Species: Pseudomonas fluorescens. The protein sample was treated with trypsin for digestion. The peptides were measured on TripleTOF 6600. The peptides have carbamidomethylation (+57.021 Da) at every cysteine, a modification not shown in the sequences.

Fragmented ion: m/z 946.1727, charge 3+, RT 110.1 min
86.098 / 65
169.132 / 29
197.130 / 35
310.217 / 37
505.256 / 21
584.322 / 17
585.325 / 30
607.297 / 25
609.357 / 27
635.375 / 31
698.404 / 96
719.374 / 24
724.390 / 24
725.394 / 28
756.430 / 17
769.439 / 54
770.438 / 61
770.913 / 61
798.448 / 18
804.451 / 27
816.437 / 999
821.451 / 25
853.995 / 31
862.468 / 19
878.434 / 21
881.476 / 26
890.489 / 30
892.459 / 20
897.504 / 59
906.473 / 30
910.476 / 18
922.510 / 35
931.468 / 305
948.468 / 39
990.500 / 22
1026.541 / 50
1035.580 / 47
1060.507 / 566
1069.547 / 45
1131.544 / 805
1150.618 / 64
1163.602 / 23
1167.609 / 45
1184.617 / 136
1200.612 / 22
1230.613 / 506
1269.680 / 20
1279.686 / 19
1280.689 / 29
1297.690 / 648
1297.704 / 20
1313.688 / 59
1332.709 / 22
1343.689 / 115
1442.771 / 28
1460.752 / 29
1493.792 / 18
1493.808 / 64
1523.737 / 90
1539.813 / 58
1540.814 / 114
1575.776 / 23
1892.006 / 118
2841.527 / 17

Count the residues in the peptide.
Its length is 26 residues.

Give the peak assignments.
y4+ at 505.256, y6+ at 719.374, y7+ at 816.437, y8+ at 931.468, y9+ at 1060.507, y10+ at 1131.544, y11+ at 1230.613, y12+ at 1343.689, y13+ at 1442.771, y14+ at 1539.813, b5+ at 585.325, b6+ at 698.404, b7+ at 769.439, b8+ at 897.504, b9+ at 1026.541, b11+ at 1184.617, b12+ at 1297.704, b14+ at 1493.808, y11-NH3++ at 607.297, b11-NH3+ at 1167.609, b12-H2O+ at 1279.686, b12-NH3+ at 1280.689, int(PV-CO) at 169.132, int(PV) at 197.130, int(PVIVAE) at 609.357, immonium L/I at 86.098

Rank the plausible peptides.
DLDKLLAQETGLPVIVAEDPLTCVAR, 0.99

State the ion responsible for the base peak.
The peak at m/z 816.437 is the ion y7+, which here means the last 7 residues (PLTCVAR), charge 1+.

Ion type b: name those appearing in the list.
b5, b6, b7, b8, b9, b11, b12 and b14.

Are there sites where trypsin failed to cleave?
1 missed, following K4.

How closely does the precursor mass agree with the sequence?
The m/z calculates to 946.1757, so the error is -3.1 ppm.